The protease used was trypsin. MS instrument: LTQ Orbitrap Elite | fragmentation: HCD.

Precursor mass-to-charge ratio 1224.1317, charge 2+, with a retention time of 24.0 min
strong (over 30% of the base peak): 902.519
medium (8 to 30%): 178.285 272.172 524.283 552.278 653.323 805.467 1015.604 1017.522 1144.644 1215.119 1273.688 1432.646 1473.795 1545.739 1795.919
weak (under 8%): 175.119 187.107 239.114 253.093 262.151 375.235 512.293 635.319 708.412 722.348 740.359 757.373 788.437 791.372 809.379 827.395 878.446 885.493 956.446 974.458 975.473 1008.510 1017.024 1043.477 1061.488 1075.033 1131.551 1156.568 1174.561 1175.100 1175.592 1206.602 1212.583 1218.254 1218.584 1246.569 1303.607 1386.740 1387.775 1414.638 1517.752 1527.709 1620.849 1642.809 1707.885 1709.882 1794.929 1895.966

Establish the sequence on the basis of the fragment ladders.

With a charge of 2+, the precursor at m/z 1224.1317 amounts to 2446.249 Da as a neutral molecule.

y ions read from the C-terminal end; the starting point is water plus a proton (19.018):
y1 175.119: +156.101 = R
y2 262.151: +87.032 = S
y3 375.235: +113.084 = L/I
y4 512.293: +137.058 = H
y6 708.412: +196.119 = perhaps P + V (order unknown)
y7 805.467: +97.055 = P
y8 902.519: +97.052 = P
y9 1015.604: +113.085 = L/I
y10 1144.644: +129.040 = E
y11 1273.688: +129.044 = E
y13 1473.795: +200.107 = perhaps L/I + S, or T + V (order unknown)
y14 1620.849: +147.054 = F
y15 1707.885: +87.036 = S
y16 1794.929: +87.044 = S
y17 1895.966: +101.037 = T
Between the last y ion and the whole peptide (MH+): 551.29 = an unassigned stretch

Beginning at a proton (1.007), read the b ions from the N-terminus:
b2 187.107: +186.100 = perhaps S + V (order unknown)
b(n) 552.278: +365.171 = an unassigned stretch
b(n) 653.323: +101.045 = T
b(n) 740.359: +87.036 = S
b(n) 827.395: +87.036 = S
b(n) 974.458: +147.063 = F
b(n) 1061.488: +87.030 = S
b(n) 1174.561: +113.073 = L/I
b(n) 1303.607: +129.046 = E
b(n) 1432.646: +129.039 = E
b(n) 1545.739: +113.093 = L/I
b(n) 1642.809: +97.070 = P

From these steps alone: [186.100 Da][365.171 Da]TSSFSLEELPP[196.119 Da]HLSR. L = Leu or Ile.

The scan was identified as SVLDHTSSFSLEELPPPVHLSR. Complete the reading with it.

- SV: calculated 186.100, observed 186.100
- LDH: calculated 365.170, observed 365.171
- PV: calculated 196.121, observed 196.119
Calculated mass 2446.249 Da; observed 2446.249 Da.

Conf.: near certain
Assignments: y1+ 175.119, b2+ 187.107, internal-HT 239.114, internal-DH 253.093, y2+ 262.151, y3+ 375.235, y4+ 512.293, a5+ 524.283, b5+ 552.278, b6-H2O+ 635.319, b6+ 653.323, y6+ 708.412, b7-H2O+ 722.348, b7+ 740.359, y7-NH3+ 788.437, y7+ 805.467, b8-H2O+ 809.379, b8+ 827.395, y8-NH3+ 885.493, y8+ 902.519, b9-H2O+ 956.446, b9+ 974.458, y18-NH3++ 1008.510, y9+ 1015.604, y18++ 1017.024, y18++ M+1 1017.522, b10-H2O+ 1043.477, b10+ 1061.488, y10+ 1144.644, b11-H2O+ 1156.568, b11+ 1174.561, p-H2O++ 1215.119, y11+ 1273.688, b12+ 1303.607, b13-H2O+ 1414.638, b13+ 1432.646, y13+ 1473.795, a14+ 1517.752, b14-H2O+ 1527.709, b14+ 1545.739, y14+ 1620.849, b15+ 1642.809, y15+ 1707.885, y16+ 1794.929, y16+ M+1 1795.919, y17+ 1895.966